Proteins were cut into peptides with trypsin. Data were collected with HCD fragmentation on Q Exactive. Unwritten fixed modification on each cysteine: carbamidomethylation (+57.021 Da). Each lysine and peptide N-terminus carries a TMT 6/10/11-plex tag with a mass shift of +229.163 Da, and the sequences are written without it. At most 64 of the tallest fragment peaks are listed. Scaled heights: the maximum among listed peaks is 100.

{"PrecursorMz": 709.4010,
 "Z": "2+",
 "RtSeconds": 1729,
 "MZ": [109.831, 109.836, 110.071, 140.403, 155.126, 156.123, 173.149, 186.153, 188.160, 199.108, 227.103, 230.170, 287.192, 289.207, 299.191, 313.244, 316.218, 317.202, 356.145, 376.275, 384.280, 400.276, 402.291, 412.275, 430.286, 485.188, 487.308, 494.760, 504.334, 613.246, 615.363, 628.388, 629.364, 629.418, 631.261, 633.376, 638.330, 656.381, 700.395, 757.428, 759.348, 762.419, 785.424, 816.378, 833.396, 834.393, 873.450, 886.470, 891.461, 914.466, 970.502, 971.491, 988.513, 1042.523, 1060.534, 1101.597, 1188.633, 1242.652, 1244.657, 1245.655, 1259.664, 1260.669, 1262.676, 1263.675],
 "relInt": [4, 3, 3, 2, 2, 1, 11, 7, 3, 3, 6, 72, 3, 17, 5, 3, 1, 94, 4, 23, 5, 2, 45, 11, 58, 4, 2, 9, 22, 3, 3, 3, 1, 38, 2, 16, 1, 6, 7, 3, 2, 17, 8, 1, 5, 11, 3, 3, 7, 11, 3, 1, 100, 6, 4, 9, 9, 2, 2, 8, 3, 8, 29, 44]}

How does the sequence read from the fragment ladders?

The precursor ion (m/z 709.4010, charge 2+) has a neutral mass of 1416.787 Da.

y ladder (C-terminus first), start = water + proton (19.018):
y1 376.275: +357.257 = K(+229.16)
y2 504.334: +128.059 = Q
y3 633.376: +129.042 = E
y4 762.419: +129.043 = E
y5 891.461: +129.042 = E
y6 988.513: +97.052 = P
y7 1101.597: +113.084 = L/I
Between the last y ion and the whole peptide (MH+): 316.20 = S with the terminal +229.16

Take a proton (1.007) as the start and read the b series from the N-terminus:
b1 317.202: +316.195 = S with the terminal +229.16
b2 430.286: +113.084 = L/I
b4 656.381: +226.095 = a gap that fits E + P (order open)
b5 785.424: +129.043 = E
b6 914.466: +129.042 = E
b7 1042.523: +128.057 = Q
From the last b ion to the whole peptide (MH+, less water): 357.26 = K(+229.16)

The matched sequence, SIPEEEQK, has a theoretical mass of 1416.787 Da. The steps do not tell L from I, so the letters chosen there are not shown by the ladders.

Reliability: 99%
Annotation:
988.51 → y6
317.20 → b1
230.17 → tag ion
430.29 → b2
402.29 → a2
376.28 → y1
504.33 → y2
762.42 → y4
289.21 → a1
633.38 → y3
914.47 → b6
412.28 → b2-H2O
1101.60 → y7
494.76 → y6(2+)
785.42 → b5
891.46 → y5
700.40 → p-H2O(2+)
1042.52 → b7
656.38 → b4
227.10 → PE internal
356.15 → PEE internal
485.19 → PEEE internal
970.50 → y6-H2O
757.43 → a5
628.39 → a4
873.45 → y5-H2O
886.47 → a6
615.36 → y3-H2O
199.11 → PE-CO internal
613.25 → PEEEQ internal
487.31 → y2-NH3
971.49 → y6-NH3